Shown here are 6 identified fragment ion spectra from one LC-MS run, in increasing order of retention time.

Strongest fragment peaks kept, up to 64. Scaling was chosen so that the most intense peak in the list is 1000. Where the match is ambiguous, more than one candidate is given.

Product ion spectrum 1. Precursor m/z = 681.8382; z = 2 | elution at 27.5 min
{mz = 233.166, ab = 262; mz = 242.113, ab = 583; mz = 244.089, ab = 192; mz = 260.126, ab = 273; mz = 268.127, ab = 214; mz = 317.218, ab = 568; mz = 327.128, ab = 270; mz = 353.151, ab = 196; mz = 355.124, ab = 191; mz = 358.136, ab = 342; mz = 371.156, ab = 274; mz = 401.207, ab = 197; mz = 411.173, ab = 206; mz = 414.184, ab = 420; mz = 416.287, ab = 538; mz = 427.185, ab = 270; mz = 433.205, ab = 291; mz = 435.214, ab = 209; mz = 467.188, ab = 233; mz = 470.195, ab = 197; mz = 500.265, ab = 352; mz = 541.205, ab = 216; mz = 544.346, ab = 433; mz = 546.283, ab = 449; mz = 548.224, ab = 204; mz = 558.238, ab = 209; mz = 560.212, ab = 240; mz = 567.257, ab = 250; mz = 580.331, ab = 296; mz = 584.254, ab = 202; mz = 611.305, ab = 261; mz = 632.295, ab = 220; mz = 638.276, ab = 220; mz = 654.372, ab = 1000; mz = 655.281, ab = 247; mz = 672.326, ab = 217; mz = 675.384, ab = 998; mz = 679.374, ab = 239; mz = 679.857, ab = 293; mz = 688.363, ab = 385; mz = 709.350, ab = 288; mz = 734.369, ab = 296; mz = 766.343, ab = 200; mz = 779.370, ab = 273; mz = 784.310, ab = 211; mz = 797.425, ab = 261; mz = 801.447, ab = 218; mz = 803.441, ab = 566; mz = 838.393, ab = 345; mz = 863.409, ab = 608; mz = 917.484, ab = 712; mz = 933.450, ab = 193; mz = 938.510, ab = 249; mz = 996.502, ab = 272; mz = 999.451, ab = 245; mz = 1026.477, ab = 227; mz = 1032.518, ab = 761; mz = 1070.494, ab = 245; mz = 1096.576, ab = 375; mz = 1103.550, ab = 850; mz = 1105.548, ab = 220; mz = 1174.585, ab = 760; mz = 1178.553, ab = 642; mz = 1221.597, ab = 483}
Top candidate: AISEVEDAATQTK, probability 90%
Modifications: none
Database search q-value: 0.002
Annotated peaks: 401.207 is b4, 611.305 is b6-18, 734.369 is y7, 863.409 is y8, 1178.553 is y11

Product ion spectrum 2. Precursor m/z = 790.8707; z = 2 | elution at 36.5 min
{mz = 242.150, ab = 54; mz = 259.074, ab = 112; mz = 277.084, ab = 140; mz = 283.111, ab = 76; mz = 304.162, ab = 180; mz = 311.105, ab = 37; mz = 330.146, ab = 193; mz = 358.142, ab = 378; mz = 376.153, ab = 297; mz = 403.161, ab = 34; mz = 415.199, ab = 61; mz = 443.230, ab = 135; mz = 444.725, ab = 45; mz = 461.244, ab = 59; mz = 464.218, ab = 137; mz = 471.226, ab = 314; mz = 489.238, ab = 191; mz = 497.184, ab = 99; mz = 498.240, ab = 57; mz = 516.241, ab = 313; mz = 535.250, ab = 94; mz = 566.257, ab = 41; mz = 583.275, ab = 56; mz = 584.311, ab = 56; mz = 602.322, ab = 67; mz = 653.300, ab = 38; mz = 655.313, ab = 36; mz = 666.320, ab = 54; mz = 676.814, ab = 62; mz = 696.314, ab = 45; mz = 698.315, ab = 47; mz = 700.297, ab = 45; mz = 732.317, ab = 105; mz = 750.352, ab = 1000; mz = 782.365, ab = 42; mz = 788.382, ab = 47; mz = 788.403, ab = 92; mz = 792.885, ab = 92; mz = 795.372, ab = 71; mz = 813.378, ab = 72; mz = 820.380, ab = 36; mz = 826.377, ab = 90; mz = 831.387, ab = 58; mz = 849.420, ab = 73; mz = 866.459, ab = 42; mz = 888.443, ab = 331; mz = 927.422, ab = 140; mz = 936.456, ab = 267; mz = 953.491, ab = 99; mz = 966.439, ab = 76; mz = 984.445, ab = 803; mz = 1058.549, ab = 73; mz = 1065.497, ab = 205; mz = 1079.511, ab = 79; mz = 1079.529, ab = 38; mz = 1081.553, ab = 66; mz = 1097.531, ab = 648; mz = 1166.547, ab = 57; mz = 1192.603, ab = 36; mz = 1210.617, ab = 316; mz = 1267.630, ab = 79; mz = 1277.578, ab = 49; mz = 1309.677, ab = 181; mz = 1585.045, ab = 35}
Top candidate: LDWTESVPHPDER, probability 99%
Modifications: none
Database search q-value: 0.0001
Annotated peaks: 304.162 is y2, 403.161 is DWT internal, 415.199 is b3, 516.241 is b4, 653.300 is y5, 676.814 is y11^2, 732.317 is b6, 750.352 is y6, 813.378 is b7-18, 831.387 is b7, 849.420 is y7, 936.456 is y8, 1065.497 is b9, 1166.547 is y10, 1277.578 is b11
Further peaks fit a co-eluting peptide: M[+15.9949]YWQSSGEYLAVK [z=2] - 311.105 is b2, 497.184 is b3, 866.459 is y8, 953.491 is y9, 1081.553 is y10, 1267.630 is y11

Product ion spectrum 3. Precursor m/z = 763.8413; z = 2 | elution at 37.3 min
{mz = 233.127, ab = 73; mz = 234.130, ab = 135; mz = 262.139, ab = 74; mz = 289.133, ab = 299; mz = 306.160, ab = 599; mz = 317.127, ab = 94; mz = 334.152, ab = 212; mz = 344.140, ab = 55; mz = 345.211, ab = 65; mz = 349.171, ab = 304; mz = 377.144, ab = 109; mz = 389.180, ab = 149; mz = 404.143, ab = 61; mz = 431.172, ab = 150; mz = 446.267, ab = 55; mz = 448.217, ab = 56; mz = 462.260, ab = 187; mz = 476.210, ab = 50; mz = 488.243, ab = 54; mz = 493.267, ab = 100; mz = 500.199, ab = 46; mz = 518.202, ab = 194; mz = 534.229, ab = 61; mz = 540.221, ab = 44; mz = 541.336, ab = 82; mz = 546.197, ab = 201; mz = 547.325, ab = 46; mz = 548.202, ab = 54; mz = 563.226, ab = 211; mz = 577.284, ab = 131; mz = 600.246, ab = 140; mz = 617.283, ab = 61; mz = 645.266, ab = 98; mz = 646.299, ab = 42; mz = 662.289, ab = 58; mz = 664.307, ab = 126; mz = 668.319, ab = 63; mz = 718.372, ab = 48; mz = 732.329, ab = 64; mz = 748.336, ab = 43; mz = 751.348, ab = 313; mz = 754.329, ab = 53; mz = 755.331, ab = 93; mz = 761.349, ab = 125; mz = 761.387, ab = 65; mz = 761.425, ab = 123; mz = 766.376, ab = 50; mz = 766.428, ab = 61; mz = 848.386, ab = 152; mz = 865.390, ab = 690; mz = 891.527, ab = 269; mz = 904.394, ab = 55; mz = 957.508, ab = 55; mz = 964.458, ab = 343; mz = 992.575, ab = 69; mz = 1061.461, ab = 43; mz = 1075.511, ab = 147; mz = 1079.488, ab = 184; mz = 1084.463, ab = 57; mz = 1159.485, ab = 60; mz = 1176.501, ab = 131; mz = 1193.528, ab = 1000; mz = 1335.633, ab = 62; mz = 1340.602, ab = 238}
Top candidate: WFNDVNSSDISDK, probability 99%
Modifications: none
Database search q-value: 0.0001
Annotated peaks: 262.139 is y2, 306.160 is a2, 334.152 is b2, 349.171 is y3, 377.144 is FND internal, 404.143 is NSSD internal, 431.172 is b3-17, 462.260 is y4, 546.197 is b4-17, 563.226 is b4, 577.284 is y5, 645.266 is b5-17, 646.299 is y6-18, 662.289 is b5, 664.307 is y6, 751.348 is y7, 755.331 is precursor-17^2, 865.390 is y8, 964.458 is y9, 1079.488 is y10, 1176.501 is y11-17, 1193.528 is y11, 1340.602 is y12

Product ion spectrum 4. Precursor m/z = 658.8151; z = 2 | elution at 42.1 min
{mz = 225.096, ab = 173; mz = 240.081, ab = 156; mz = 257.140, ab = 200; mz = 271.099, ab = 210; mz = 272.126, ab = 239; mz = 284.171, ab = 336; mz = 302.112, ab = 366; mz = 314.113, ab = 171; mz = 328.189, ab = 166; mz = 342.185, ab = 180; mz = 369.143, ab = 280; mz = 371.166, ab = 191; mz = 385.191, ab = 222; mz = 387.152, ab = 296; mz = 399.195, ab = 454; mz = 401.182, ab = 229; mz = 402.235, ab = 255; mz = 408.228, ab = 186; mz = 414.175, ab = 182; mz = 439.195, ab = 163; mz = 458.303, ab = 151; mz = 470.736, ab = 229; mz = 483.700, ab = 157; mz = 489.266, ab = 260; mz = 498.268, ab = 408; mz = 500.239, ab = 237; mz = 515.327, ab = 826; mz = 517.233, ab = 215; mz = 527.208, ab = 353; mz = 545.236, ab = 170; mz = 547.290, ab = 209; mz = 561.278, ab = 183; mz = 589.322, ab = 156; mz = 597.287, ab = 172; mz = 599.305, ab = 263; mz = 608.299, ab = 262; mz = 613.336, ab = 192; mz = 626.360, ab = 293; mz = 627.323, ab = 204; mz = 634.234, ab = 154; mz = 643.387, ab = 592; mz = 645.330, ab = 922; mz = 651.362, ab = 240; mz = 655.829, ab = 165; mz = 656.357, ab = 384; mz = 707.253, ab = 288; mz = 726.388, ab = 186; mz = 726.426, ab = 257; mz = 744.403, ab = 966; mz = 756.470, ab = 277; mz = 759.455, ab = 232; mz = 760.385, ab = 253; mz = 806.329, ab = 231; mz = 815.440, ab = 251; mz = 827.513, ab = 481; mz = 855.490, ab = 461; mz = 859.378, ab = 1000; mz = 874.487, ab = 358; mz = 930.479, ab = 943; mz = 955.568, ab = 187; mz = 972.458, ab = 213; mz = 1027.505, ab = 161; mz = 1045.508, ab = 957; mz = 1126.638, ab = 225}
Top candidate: DGVDWVFVDHK, probability 99%
Modifications: none
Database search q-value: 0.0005
Annotated peaks: 272.126 is b3, 284.171 is y2, 369.143 is b4-18, 387.152 is b4, 399.195 is y3, 401.182 is VDW internal, 498.268 is y4, 627.323 is y5-18, 645.330 is y5, 726.388 is y6-18, 744.403 is y6, 930.479 is y7, 1027.505 is y8-18, 1045.508 is y8

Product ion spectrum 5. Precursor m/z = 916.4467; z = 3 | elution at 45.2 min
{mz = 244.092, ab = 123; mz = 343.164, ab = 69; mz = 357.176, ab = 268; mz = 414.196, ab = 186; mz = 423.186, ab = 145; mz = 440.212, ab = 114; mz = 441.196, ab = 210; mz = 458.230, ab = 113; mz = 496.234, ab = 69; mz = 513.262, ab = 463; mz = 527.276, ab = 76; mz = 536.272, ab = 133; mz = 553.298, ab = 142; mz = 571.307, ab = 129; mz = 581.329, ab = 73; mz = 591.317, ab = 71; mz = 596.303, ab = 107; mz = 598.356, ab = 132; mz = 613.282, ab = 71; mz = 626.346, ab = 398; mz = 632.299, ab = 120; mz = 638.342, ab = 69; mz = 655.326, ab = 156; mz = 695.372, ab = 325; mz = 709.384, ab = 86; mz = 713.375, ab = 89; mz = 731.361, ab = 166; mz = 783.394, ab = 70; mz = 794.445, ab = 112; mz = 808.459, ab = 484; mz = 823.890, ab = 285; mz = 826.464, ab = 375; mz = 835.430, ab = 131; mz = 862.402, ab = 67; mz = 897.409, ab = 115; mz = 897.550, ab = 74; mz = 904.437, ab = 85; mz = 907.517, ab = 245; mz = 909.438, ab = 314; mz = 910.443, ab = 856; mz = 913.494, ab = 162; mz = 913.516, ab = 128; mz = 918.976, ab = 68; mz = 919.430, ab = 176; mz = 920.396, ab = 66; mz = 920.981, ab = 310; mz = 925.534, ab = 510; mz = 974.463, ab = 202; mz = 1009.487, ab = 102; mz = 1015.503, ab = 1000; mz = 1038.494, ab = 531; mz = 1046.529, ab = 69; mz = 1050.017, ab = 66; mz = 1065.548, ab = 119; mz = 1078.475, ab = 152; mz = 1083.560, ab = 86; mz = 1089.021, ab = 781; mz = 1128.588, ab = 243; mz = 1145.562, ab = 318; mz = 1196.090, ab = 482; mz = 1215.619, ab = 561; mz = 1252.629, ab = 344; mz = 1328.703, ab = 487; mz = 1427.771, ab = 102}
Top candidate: QDITITGASTLPKDEVDTMVQEAER, probability 90%
Modifications: none
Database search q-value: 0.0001
Annotated peaks: 244.092 is b2, 357.176 is b3, 440.212 is b4-18, 441.196 is b4-17, 458.230 is b4, 553.298 is b5-18, 571.307 is b5, 632.299 is y5, 655.326 is b6-17, 731.361 is y6, 783.394 is b8-17, 823.890 is y14^2, 835.430 is b16^2, 862.402 is y7, 910.443 is precursor-18^3, 974.463 is y17^2, 1038.494 is y19^2, 1050.017 is b20-17^2, 1078.475 is y9, 1083.560 is b11-18, 1089.021 is y20^2, 1145.562 is y21^2, 1196.090 is y22^2, 1252.629 is y23^2

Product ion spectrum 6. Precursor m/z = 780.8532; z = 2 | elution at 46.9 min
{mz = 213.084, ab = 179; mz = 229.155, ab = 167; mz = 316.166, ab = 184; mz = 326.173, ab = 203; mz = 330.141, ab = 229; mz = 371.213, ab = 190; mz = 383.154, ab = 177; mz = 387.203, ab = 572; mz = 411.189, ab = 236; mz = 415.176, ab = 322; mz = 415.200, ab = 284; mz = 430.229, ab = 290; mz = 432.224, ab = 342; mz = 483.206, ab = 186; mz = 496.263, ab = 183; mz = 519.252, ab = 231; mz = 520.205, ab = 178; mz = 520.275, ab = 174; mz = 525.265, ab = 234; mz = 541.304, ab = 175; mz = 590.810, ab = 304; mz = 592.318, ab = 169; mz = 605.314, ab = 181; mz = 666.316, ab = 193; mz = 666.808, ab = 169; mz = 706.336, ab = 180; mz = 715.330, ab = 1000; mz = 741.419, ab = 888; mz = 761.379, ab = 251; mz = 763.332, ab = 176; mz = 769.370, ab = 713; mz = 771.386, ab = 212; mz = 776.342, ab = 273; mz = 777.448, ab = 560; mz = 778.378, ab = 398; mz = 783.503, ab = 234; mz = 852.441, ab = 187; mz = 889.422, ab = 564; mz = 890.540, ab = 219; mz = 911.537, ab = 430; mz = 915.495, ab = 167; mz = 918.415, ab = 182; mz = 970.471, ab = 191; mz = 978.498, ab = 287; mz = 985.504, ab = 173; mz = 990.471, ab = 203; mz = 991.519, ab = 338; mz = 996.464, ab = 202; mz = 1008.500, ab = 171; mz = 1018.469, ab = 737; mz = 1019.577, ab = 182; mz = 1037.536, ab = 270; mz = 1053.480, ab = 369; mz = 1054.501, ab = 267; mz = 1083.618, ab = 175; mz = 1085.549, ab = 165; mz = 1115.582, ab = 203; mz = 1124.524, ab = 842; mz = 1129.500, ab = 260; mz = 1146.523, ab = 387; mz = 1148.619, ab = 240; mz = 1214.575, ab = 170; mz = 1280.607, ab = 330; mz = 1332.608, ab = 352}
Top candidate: MPWQELEDEIDR, probability 99%
Modifications: none
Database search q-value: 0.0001
Annotated peaks: 415.176 is b3, 666.808 is y10^2, 706.336 is y11-18^2, 715.330 is y11^2, 776.342 is y6, 889.422 is y7, 1018.469 is y8, 1129.500 is y9-17, 1146.523 is y9, 1332.608 is y10

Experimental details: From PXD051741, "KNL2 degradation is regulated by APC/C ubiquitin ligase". Sample source (organism): Arabidopsis thaliana. The study asks how the kinetochore protein KNL2 is degraded in Arabidopsis and tests the role of the APC/C ubiquitin ligase. Tagged KNL2 was affinity-purified from Arabidopsis suspension cells, and the co-purified proteins were identified by gel-based LC-MS/MS to find interaction partners, including ubiquitin-pathway proteins. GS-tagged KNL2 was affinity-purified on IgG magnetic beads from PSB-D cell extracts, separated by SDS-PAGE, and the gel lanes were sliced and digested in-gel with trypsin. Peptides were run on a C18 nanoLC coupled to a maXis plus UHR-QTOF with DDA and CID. Recorded for this sample: extract: IgG bead affinity purification, in-gel tryptic digest. Peptides were generated by digestion with trypsin. The spectra were recorded on maXis.